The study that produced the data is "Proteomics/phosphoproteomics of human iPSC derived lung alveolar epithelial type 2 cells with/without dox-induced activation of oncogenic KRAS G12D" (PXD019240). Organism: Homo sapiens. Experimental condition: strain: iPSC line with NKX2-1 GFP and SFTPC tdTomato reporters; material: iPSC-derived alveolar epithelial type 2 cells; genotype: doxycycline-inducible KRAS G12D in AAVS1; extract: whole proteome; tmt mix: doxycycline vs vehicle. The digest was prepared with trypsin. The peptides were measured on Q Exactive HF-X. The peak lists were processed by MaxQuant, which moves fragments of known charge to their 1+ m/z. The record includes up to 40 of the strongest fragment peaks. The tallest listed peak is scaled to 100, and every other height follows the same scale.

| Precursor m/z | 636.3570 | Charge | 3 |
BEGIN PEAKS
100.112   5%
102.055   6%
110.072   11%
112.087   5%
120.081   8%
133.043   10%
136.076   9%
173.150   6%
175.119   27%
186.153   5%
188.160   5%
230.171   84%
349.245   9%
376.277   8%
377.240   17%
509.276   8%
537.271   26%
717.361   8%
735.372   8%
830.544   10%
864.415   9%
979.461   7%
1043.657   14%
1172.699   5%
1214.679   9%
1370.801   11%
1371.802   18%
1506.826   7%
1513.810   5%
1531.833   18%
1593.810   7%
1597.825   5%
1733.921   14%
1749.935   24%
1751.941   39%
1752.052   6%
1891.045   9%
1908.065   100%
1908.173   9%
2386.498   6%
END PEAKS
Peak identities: 175.12 is y1 +R | 830.54 is y5 | 1043.66 is y7 +NV | 1172.70 is y8 +E | 1370.80 is y10 +PT | 377.24 is b1 +[TMT6plex]-F | 537.27 is b2 +C[Carbamidomethyl] | 735.37 is b4 +PT | 864.42 is b5 +E | 1513.81 is y11-17 | 717.36 is b4-18 | 349.25 is a1 | 509.28 is a2 | 102.06 is imm. E | 112.09 is imm. R-17 | 120.08 is imm. F | 133.04 is imm. C(cam) | 230.17 is tag ion | 1371.80 is y10 isotope
Likeliest peptide: [TMT6plex]-FC[Carbamidomethyl]PTENVAK[TMT6plex]INR
Chance of being right: 99%
Also possible: n/a
Modifications: a TMT 6/10/11-plex tag on the N-terminus, carbamidomethylation on C2 and a TMT 6/10/11-plex tag on K9 | Calculated monoisotopic mass: 1906.0500 Da | Precursor mass error: -0.5 ppm | Matched intensity: 48% | Species: Homo sapiens | Order not fixed by the main ion series: P3-T4, N6-V7, A8-N11